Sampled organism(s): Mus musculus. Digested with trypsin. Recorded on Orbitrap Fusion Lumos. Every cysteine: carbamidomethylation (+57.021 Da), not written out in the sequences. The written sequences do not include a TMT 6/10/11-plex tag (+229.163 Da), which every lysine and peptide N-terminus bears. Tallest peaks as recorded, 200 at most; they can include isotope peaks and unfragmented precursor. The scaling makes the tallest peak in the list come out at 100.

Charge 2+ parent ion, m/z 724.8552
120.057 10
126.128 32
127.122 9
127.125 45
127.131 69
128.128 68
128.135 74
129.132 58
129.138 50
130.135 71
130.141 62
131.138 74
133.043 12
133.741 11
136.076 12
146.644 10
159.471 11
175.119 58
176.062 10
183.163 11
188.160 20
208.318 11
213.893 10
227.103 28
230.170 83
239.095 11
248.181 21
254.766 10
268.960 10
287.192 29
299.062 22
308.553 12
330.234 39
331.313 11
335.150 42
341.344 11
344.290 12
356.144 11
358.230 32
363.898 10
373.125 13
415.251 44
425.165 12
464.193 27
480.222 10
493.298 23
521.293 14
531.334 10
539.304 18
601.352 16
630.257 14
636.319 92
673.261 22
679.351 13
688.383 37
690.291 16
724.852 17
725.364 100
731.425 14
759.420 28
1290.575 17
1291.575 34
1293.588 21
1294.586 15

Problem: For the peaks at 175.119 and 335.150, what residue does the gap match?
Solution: Difference 160.031, in line with cysteine (C) with carbamidomethylation (residue mass 160.031).

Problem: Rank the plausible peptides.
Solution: GQVSSAPEECR
P(correct): 0.99

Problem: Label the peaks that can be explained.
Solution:
  126.128 tag reporter
  127.122 tag reporter
  127.125 tag reporter
  127.131 tag reporter
  128.128 tag reporter
  128.135 tag reporter
  129.132 tag reporter
  129.138 tag reporter
  130.135 tag reporter
  130.141 tag reporter
  131.138 tag reporter
  133.043 C(cam) immonium
  175.119 y1
  230.170 intact tag
  287.192 b1
  335.150 y2
  356.144 int. PEE
  415.251 b2
  464.193 y3
  601.352 b4
  673.261 y5-NH3
  688.383 b5
  690.291 y5
  724.852 parent++
  731.425 a6
  759.420 b6